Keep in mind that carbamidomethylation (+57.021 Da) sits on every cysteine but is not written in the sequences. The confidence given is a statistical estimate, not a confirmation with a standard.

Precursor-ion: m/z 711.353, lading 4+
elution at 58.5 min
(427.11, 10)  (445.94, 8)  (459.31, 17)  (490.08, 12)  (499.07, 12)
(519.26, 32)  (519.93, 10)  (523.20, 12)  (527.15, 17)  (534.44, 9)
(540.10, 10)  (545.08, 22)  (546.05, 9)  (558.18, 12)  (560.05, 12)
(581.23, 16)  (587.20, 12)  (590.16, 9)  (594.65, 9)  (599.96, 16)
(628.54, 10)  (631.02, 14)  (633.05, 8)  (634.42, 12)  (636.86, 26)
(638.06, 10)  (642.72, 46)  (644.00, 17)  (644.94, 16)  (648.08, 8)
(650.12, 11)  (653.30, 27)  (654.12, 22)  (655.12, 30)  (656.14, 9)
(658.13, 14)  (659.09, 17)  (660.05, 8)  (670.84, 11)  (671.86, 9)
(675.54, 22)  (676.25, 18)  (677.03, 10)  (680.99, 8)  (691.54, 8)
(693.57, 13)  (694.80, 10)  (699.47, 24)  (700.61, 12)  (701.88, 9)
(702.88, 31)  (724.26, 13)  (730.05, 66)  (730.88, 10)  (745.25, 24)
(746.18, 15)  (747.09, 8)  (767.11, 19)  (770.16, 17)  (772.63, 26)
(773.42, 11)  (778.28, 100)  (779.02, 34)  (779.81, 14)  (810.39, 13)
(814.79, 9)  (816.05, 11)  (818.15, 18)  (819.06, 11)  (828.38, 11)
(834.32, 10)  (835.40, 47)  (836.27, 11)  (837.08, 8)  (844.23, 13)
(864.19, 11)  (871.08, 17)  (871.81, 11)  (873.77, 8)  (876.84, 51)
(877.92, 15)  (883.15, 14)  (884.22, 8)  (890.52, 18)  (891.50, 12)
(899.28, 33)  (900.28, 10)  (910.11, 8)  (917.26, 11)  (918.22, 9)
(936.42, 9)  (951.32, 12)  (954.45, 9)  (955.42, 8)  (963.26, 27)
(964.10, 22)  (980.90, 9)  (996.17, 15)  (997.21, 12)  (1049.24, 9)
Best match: TLQALQYVQQNPDEVCPAGWKPGDK
Probability correct: 99%
Alternatives: n/a
PTMs: only the fixed ones
Theoretical neutral mass: 2841.3756 Da
Backbone bonds with an ion: 9 of 24
Peak annotations: y14++ 778.28; y6 or y13++ 730.05; y23+++ 876.84; y15++ 835.40; y17+++ 642.72; y16++ 899.28; y14+++ 519.26; b6 655.12; y17++ 963.26; b7 818.15; b5 527.15; b7 iso1 819.06; b8 917.26; b14++ 814.79; b6 iso1 656.14

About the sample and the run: Proteins were proteolysed with trypsin. The peptide ions were fragmented by CID. Low-resolution MS/MS; allow 0.5 m/z on fragment masses.